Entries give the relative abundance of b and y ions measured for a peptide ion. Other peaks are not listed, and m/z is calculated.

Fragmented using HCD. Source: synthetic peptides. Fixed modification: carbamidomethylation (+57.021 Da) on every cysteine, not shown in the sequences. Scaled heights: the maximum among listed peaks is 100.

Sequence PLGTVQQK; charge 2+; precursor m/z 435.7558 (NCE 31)
147.113	51	y1
211.144	25	b2
268.166	5	b3
275.171	12	y2
302.177	3	y5^2
369.213	10	b4
403.230	34	y3
468.282	7	b5
502.298	4	y4
603.346	10	y5
660.367	100	y6
773.452	57	y7

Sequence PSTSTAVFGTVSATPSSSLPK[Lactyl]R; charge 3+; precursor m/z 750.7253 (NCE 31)
175.119	18	y1
185.092	11	b2
236.648	2	y3^2
286.140	4	b3
373.172	1	b4
375.235	7	y2
380.222	3	y6^2
472.288	46	y3
522.788	4	y9^2
545.257	16	b6
585.372	6	y4
601.822	1	y11^2
644.325	21	b7
651.357	5	y12^2
672.404	13	y5
730.391	4	y14^2
759.436	8	y6
791.393	11	b8
846.468	18	y7
848.415	6	b9
943.521	100	y8
949.463	3	b10
1044.568	12	y9
1115.605	4	y10
1202.638	7	y11
1206.600	1	b13
1301.706	1	y12

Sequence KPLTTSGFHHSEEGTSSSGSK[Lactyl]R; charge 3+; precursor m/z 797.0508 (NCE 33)
175.119	17	y1
226.155	42	b2
606.321	21	y5
693.353	18	y6
710.819	57	y13^2
779.348	15	y14^2
780.385	19	y7
832.456	18	b8
881.432	15	y8
924.909	20	y17^2
938.454	75	y9
969.515	53	b9
1025.957	60	y19^2
1067.496	45	y10
1082.499	59	y20^2
1131.025	85	y21^2
1196.539	44	y11
1283.571	100	y12
1420.630	24	y13

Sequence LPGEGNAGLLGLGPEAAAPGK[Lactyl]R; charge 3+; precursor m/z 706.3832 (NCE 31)
175.119	24	y1
211.144	6	b2
265.158	17	y4^2
268.166	6	b3
300.677	3	y5^2
375.235	4	y2
397.208	6	b4
432.257	7	y3
454.230	8	b5
484.762	23	y9^2
513.272	11	y10^2
529.309	100	y4
600.346	50	y5
654.867	2	y13^2
671.383	53	y6
696.331	15	b8
711.409	1	y14^2
742.421	41	y7
775.438	1	y16^2
809.415	38	b9
832.460	1	y17^2
871.463	16	y8
922.499	9	b10
925.492	1	y19^2
968.516	35	y9
979.521	20	b11
1025.537	19	y10
1092.605	27	b12
1149.626	19	b13
1195.643	2	y12
1375.722	1	b15
1588.833	2	b18

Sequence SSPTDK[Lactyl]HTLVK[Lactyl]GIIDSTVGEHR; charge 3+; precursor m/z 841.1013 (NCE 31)
175.071	20	b2
175.119	26	y1
272.124	1	b3
299.159	3	y5^2
312.178	28	y2
349.683	1	y6^2
373.172	3	b4
393.199	9	y7^2
441.220	5	y3
450.712	3	y8^2
463.714	2	b8^2
488.199	2	b5
498.242	40	y4
507.254	15	y9^2
520.256	2	b9^2
563.796	3	y10^2
592.307	9	y11^2
597.310	25	y5
669.849	10	b11^2
688.315	1	b6
692.365	13	y12^2
698.358	43	y6
698.359	43	b12^2
741.899	4	y13^2
754.901	2	b13^2
785.390	56	y7
811.443	6	b14^2
825.374	2	b7
848.965	1	y15^2
868.957	1	b15^2
900.417	100	y8
912.473	1	b16^2
917.495	10	y16^2
926.421	4	b8
1012.531	2	b18^2
1013.501	80	y9
1039.505	12	b9
1125.590	5	y19^2
1126.585	13	y10
1138.574	27	b10
1174.092	10	b21^2
1174.116	10	y20^2
1183.607	38	y11
1217.632	1	y21^2
1338.690	7	b11
1383.723	7	y12
1395.711	14	b12
1482.791	2	y13
1508.796	6	b13
1595.875	1	y14
1696.923	1	y15

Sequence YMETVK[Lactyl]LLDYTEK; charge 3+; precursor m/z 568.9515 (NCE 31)
147.113	100	y1
276.155	31	y2
295.111	12	b2
377.203	22	y3
412.697	28	b6^2
424.154	23	b3
525.201	13	b4
540.266	27	y4
624.270	11	b5
655.293	29	y5
768.377	36	y6
824.386	5	b6
881.461	42	y7
937.470	3	b7
1281.694	1	y10

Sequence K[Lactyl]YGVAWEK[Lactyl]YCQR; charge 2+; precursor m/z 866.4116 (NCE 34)
175.119	25	y1
303.178	10	y2
364.187	49	b2
421.208	100	b3
520.277	14	b4
591.314	3	b5
906.436	4	b7
1368.636	20	y10